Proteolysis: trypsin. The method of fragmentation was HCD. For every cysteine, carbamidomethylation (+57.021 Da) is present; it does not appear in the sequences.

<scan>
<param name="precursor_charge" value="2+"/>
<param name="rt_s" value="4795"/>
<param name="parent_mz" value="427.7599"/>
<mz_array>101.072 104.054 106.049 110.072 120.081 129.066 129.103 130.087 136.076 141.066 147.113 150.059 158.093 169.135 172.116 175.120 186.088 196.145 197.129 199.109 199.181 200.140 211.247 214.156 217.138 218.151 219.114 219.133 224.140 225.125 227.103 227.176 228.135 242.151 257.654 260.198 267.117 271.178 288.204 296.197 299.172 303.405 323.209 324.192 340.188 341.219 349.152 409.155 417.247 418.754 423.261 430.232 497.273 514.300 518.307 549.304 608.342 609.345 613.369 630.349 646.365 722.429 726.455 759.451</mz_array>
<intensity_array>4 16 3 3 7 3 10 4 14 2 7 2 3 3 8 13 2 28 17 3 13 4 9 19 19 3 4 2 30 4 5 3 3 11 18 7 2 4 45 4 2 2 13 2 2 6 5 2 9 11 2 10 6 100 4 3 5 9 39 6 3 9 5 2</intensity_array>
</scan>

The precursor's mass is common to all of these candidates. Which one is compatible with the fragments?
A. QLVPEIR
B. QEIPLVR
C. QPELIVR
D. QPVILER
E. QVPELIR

Candidate A.

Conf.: confident, 99%
Fragment annotation: y1 175.120; y2 288.204; y3 417.247; y4 514.300; y4²⁺ 257.654; y5 613.369; y6 726.455; b2 242.151; b3 341.219; y1-NH3 158.093; y2-NH3 271.178; y4-NH3 497.273; b2-H2O 224.140; b2-NH3 225.125; b3-H2O 323.209; b3-NH3 324.192; b5-H2O 549.304; a1 101.072; a2 214.156; precursor-H2O²⁺ 418.754; int VP-CO 169.135; int VP 197.129; int PE-CO 199.109; int PE 227.103; int PEI 340.188